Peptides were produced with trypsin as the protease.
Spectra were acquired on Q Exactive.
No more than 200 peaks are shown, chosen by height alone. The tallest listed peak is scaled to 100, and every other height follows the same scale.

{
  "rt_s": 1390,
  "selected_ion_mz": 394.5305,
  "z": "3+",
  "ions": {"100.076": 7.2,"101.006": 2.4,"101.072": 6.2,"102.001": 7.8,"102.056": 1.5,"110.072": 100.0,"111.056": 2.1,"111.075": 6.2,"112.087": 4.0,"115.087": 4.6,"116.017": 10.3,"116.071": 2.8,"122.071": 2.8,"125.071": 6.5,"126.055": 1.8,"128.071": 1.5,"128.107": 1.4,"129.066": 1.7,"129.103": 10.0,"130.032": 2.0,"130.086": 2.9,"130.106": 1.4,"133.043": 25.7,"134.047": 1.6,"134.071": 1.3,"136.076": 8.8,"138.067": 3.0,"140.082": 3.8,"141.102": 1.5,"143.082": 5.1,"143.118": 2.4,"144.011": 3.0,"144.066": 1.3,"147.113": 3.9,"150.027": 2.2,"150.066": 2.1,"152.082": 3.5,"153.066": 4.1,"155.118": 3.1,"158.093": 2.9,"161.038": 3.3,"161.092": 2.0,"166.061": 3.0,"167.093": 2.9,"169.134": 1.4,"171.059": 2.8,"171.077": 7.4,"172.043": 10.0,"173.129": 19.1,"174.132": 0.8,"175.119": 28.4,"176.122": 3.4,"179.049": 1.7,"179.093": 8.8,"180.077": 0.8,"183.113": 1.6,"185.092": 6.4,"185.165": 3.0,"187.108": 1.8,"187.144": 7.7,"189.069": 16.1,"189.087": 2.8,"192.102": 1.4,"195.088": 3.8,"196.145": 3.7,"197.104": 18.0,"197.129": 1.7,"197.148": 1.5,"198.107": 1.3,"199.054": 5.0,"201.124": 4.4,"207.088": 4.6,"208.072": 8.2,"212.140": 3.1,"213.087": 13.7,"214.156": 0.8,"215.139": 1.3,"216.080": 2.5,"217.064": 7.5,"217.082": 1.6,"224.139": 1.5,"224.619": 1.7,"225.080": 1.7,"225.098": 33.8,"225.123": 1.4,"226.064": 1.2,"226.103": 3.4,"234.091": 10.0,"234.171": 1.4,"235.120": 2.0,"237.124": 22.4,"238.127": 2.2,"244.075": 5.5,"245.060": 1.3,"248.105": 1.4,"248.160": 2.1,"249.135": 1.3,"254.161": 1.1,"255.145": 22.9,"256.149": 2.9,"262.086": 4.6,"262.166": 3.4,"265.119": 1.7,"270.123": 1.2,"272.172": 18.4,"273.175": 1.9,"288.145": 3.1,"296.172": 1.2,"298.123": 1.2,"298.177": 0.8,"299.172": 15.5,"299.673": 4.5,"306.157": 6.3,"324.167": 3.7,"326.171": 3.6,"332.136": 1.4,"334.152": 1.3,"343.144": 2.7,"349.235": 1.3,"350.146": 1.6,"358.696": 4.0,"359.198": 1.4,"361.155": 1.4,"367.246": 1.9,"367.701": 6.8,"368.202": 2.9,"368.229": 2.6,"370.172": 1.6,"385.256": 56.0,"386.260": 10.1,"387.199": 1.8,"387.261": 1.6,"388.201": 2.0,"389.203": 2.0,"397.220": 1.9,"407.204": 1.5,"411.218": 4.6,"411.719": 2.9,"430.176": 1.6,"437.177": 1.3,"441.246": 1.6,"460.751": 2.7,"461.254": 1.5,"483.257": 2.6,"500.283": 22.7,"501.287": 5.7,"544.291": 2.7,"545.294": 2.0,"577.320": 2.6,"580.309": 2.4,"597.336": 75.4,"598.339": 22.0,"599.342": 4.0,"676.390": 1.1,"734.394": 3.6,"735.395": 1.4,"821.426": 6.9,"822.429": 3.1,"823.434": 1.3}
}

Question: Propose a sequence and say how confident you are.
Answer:
1. C[Carbamidomethyl]TVSHPDLPR (99%)

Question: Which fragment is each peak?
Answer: 110.072 (imm(H)), 111.075 (imm(H) iso1), 112.087 (imm(R-NH3)), 133.043 (a1), 134.047 (a1 iso1), 158.093 (y1-NH3), 173.129 (int TV-CO), 174.132 (int TV-CO iso1), 175.119 (y1), 176.122 (y1 iso1), 183.113 (int TV-H2O), 185.092 (int PD-CO), 187.108 (int VS), 197.104 (int SH-CO), 198.107 (int SH-CO iso1), 201.124 (int TV), 207.088 (int SH-H2O), 213.087 (int PD), 225.098 (int SH), 226.103 (int SH iso1), 234.091 (a2), 235.120 (int HP), 244.075 (b2-H2O), 254.161 (y2-H2O), 255.145 (y2-NH3), 256.149 (y2-NH3 iso1), 262.086 (b2), 272.172 (y2), 273.175 (y2 iso1), 299.172 (y5^2), 299.673 (y5^2 iso1), 306.157 (int VSH-H2O), 324.167 (int VSH), 326.171 (int PDL), 343.144 (b3-H2O), 350.146 (int HPD), 358.696 (y6-H2O^2), 359.198 (y6-H2O^2 iso1), 361.155 (b3), 367.246 (y3-H2O), 367.701 (y6^2), 368.202 (y6^2 iso1), 368.229 (y3-NH3), 385.256 (y3), 386.260 (y3 iso1), 387.261 (y3 iso2), 411.218 (y7^2), 411.719 (y7^2 iso1), 430.176 (b4-H2O), 437.177 (int SHPD), 460.751 (y8^2), 461.254 (y8^2 iso1), 483.257 (y4-NH3), 500.283 (y4), 501.287 (y4 iso1), 580.309 (y5-NH3), 597.336 (y5), 598.339 (y5 iso1), 599.342 (y5 iso2), 734.394 (y6), 735.395 (y6 iso1), 821.426 (y7), 822.429 (y7 iso1), 823.434 (y7 iso2)

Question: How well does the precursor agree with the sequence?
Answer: A theoretical m/z of 394.5292 puts the error at +3.2 ppm.

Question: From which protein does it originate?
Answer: Immunoglobulin heavy constant epsilon (IGHE, A0A9L0S2W4), residues 303 to 312.

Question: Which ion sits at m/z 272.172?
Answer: The ion observed at m/z 272.172 is y2. It represents the last 2 residues (PR), charge 1+.

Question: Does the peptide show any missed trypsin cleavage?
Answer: Zero.